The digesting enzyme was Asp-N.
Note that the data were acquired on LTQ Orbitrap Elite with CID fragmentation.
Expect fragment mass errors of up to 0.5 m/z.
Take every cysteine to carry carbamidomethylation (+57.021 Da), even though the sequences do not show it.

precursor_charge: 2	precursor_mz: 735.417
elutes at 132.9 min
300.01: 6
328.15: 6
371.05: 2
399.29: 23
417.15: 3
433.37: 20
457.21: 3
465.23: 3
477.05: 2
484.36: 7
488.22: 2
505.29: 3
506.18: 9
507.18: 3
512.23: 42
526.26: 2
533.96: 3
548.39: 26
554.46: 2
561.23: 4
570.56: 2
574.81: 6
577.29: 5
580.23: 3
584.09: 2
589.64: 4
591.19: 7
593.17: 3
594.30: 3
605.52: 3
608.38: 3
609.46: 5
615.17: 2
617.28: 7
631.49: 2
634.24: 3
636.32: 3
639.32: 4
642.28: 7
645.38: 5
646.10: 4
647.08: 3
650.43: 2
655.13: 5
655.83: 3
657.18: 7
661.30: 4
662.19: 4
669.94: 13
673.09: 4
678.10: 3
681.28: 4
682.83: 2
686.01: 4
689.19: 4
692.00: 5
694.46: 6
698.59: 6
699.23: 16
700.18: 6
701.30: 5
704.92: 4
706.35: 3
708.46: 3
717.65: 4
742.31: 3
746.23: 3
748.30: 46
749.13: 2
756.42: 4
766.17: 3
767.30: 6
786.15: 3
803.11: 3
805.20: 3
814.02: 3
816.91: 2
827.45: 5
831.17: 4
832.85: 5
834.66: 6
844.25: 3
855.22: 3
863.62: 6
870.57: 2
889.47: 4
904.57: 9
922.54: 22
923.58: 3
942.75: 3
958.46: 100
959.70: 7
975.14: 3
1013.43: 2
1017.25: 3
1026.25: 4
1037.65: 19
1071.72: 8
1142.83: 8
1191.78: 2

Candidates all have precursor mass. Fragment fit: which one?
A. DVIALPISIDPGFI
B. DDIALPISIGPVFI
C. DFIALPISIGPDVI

DVIALPISIDPGFI, candidate A.

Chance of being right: 0.99
Interpreted peaks:
| m/z | ion |
|---|---|
| 328.15 | b3 |
| 399.29 | b4 |
| 433.37 | y4 |
| 484.36 | a5 |
| 512.23 | b5 |
| 548.39 | y5 |
| 609.46 | b6 |
| 661.30 | y6 |
| 748.30 | y7 |
| 749.13 | y7 iso1 |
| 904.57 | b9-18 |
| 922.54 | b9 |
| 923.58 | b9 iso1 |
| 958.46 | y9 |
| 1037.65 | b10 |
| 1071.72 | y10 |
| 1191.78 | b12 |